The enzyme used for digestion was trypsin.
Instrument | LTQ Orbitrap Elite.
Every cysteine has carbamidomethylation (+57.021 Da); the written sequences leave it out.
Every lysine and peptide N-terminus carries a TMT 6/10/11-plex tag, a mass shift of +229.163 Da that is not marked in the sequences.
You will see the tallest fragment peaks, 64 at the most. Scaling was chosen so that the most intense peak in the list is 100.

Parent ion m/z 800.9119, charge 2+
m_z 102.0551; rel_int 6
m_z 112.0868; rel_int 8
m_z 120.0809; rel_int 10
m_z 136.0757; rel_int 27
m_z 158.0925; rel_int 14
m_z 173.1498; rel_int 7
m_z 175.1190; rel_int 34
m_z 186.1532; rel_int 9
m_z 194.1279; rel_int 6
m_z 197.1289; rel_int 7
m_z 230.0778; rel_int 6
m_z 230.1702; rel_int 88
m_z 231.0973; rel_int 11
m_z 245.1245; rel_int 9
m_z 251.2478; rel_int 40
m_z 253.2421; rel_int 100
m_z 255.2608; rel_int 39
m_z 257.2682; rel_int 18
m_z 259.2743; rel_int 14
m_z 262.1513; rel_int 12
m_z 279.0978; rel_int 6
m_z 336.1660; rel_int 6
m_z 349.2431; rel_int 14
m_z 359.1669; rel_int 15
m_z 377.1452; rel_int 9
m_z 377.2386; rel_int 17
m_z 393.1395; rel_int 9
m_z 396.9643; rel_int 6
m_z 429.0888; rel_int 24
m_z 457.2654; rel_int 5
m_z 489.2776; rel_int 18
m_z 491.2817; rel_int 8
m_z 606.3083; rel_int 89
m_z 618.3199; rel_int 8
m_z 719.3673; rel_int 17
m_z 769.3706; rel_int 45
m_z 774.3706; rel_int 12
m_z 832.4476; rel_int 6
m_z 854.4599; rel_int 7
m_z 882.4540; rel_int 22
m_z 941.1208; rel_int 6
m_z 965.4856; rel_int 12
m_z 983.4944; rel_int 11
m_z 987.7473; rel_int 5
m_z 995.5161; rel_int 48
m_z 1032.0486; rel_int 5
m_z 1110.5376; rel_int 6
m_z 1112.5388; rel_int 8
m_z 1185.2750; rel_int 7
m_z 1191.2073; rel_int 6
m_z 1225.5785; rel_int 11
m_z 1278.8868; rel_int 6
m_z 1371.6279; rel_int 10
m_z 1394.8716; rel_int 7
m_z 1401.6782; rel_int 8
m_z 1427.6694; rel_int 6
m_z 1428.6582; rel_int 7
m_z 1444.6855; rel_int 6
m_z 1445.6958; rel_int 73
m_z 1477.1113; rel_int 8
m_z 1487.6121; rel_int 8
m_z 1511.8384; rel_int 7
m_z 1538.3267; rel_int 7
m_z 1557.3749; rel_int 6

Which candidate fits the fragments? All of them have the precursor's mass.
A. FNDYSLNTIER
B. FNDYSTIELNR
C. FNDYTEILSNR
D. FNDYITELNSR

Option D.

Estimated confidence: 99%
Assignments:
606.3083 → b3
230.1702 → cleaved tag
995.5161 → y8
769.3706 → b4
175.1190 → y1
136.0757 → imm. Y
882.4540 → b5
489.2776 → y4
719.3673 → y6
377.2386 → b1
359.1669 → y3-17
349.2431 → a1
158.0925 → y1-17
262.1513 → y2
965.4856 → b6-18
231.0973 → int TE
983.4944 → b6
120.0809 → imm. F
245.1245 → y2-17
393.1395 → int NDY
1112.5388 → b7
112.0868 → imm. R-17
491.2817 → b2
618.3199 → y5
854.4599 → a5
230.0778 → int ND
102.0551 → imm. E
1110.5376 → y9
832.4476 → y7
279.0978 → int DY
457.2654 → int ITEL